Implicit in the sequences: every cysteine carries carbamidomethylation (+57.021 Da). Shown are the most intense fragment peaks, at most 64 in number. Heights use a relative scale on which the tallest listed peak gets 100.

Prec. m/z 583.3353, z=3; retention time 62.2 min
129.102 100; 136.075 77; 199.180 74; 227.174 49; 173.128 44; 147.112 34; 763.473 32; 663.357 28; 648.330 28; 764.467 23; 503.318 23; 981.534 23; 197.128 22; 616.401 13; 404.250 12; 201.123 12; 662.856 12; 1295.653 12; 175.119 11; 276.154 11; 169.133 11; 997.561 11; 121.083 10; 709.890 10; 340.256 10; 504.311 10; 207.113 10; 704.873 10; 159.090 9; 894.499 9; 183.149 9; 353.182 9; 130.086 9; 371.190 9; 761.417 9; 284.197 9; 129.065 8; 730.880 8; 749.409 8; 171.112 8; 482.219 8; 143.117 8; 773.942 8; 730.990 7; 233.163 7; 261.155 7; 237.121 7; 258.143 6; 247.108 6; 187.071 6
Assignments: y1 = 147.112, y7 = 894.499, y8 = 981.534, y12 = 1295.653, y12²⁺ = 648.330, y13²⁺ = 704.873, y14²⁺ = 761.417, b2 = 227.174, b3 = 340.256, y1-H2O = 129.102, y1-NH3 = 130.086, b13-NH3²⁺ = 662.856, a2 = 199.180, int LLG = 284.197
Ranking:
  ILLLGAGESGK(+114.04)STFLK (confidence 90%)
PTMs: a diglycine remnant of ubiquitin on K11
Formula: C79H134N20O24
Theoretical neutral mass: 1746.9880 Da
Error: -2.2 ppm
Matched intensity: 43%
Bond coverage: 6 of 15
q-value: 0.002
Order not shown by the fragments: G5-E8, G10-L15

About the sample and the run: The specimen is from Mus musculus. Experimental condition: material: macrophages; treatment: lipopolysaccharide; extract: K-ε-GG ubiquitin remnant peptide enrichment. Proteins were proteolysed with trypsin. Fragment spectra were generated by HCD and measured on Q Exactive.